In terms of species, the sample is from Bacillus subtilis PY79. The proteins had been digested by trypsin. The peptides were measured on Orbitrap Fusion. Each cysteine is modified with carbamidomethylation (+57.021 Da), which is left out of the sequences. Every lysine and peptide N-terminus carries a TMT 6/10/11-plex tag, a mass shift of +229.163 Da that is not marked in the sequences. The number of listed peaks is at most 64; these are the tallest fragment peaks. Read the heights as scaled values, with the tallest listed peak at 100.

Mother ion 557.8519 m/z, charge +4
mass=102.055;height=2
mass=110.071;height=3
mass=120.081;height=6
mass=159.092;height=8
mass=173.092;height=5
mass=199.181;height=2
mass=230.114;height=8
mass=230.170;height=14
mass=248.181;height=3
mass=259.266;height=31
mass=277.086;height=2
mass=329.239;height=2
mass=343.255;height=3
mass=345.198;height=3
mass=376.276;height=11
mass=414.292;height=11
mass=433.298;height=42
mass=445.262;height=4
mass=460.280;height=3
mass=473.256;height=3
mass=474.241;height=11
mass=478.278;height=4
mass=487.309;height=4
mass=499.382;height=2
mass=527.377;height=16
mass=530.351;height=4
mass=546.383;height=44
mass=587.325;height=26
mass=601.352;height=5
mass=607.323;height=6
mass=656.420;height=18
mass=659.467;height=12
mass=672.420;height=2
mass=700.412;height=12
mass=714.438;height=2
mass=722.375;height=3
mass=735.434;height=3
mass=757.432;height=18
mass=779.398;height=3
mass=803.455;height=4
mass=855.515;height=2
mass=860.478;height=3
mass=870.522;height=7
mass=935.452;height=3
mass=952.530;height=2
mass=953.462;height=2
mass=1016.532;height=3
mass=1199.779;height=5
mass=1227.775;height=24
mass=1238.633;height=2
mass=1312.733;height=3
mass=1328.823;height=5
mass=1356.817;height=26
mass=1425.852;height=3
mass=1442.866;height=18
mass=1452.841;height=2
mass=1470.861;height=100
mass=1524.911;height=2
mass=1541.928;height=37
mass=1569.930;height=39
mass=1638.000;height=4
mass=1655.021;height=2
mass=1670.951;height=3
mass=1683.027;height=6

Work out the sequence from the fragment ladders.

Since the precursor at m/z 557.8519 has charge 4+, its neutral mass is 2227.378 Da.

y ladder (C-terminus first), start = water + proton (19.018):
y1 376.276: +357.258 = K(+229.16)
y2 433.298: +57.022 = G
y3 546.383: +113.085 = L/I
y4 659.467: +113.084 = L/I
Subtract the last y ion from the whole peptide (MH+): 1568.92 = an unassigned stretch

Beginning at a proton (1.007), read the b ions from the N-terminus:
b1 345.198: +344.191 = D with the terminal +229.16
b2 474.241: +129.043 = E
b3 587.325: +113.084 = L/I
b4 700.412: +113.087 = L/I
b5 757.432: +57.020 = G
b6 870.522: +113.090 = L/I
b7 1227.775: +357.253 = K(+229.16)
b8 1356.817: +129.042 = E
b9 1470.861: +114.044 = N
b10 1569.930: +99.069 = V
b11 1683.027: +113.097 = L/I
Last b -> MH+ - H2O (whole peptide): 527.35 = an unassigned stretch

The matched sequence, DELLGLKENVIIGK, has a theoretical mass of 2227.376 Da. Telling L from I takes more than these masses.

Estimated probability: 99%
Peaks accounted for: b9 (1470.861), y3 (546.383), y2 (433.298), b10 (1569.930), a10 (1541.928), b3 (587.325), b8 (1356.817), b7 (1227.775), b5 (757.432), a9 (1442.866), whole tag (230.170), y4 (659.467), b4 (700.412), y1 (376.276), b2 (474.241), b6 (870.522), b11 (1683.027), a8 (1328.823), internal KEN (601.352), a7 (1199.779), internal KE (487.309), b1 (345.198), b9-H2O (1452.841), a11 (1655.021), internal LKEN (714.438), imm E (102.055)
Probable co-eluting peptide: VMFDGSSIEGFVR (3+), giving b2 (460.280), y4 (478.278), y5 (607.323), b4 (722.375), b5 (779.398), b7 (953.462)